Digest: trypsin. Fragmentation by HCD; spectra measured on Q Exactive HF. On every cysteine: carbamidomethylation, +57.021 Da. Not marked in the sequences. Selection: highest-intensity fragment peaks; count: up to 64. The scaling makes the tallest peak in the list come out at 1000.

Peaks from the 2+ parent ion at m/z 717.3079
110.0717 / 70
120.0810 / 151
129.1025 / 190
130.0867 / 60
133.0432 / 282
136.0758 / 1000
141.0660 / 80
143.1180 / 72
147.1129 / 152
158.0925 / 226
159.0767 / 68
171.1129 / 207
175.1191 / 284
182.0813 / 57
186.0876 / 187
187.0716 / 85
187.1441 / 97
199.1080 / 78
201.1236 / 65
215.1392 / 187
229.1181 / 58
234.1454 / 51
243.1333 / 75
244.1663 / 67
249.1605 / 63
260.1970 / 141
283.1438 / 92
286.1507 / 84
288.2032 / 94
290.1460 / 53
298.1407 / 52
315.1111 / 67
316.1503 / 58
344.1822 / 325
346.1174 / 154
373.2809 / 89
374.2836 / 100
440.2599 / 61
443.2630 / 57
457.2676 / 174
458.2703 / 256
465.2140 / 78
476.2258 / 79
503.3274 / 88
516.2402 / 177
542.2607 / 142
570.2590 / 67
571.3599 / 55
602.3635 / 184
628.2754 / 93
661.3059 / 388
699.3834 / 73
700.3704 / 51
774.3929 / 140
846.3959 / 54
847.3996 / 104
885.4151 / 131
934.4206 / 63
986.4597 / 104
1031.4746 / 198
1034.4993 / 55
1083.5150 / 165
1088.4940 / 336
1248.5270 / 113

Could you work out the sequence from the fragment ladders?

Precursor: m/z 717.3079; charge: 2+; neutral mass: 1432.601 Da.

Reading from the C-terminal end, the y series starts at water plus a proton (19.018):
y1 175.1191: +156.1013 = R
y2 290.1460: +115.0269 = D
y3 476.2258: +186.0798 = W
y5 661.3059: +185.0801 = a mass that would fit A + N, or G + Q
y6 774.3929: +113.0870 = L/I
y7 934.4206: +160.0277 = C(+57.02)
y8 1031.4746: +97.0540 = P
y9 1088.4940: +57.0194 = G
y10 1248.5270: +160.0330 = C(+57.02)
What remains between the final y ion and the whole peptide (MH+)? 185.08 = a mass that would fit A + N, or G + Q

Stepping through the b ions from the N-terminus, beginning from a proton (1.007):
b2 186.0876: +185.0803 = a mass that would fit A + N, or G + Q
b3 346.1174: +160.0298 = C(+57.02)

Result: [185.0803 Da]CGPCL[185.0801 Da]WDR, incomplete where a mass is shown. L stands for leucine or isoleucine, which have the same mass.

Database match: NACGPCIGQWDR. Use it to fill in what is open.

Gap 185.0803 -> NA (185.080)
Gap 185.0801 -> GQ (185.080)
Total: 1432.598 Da calculated, 1432.601 Da from the precursor.

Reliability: 99%
Peak assignments: immonium C(cam) 133.0432; a2 158.0925; y1 175.1191; b2 186.0876; y2 290.1460; internal-CGP 315.1111; b3 346.1174; y3 476.2258; y8^2 516.2402; y5 661.3059; y6 774.3929; y7 934.4206; y8 1031.4746; y9 1088.4940; y10 1248.5270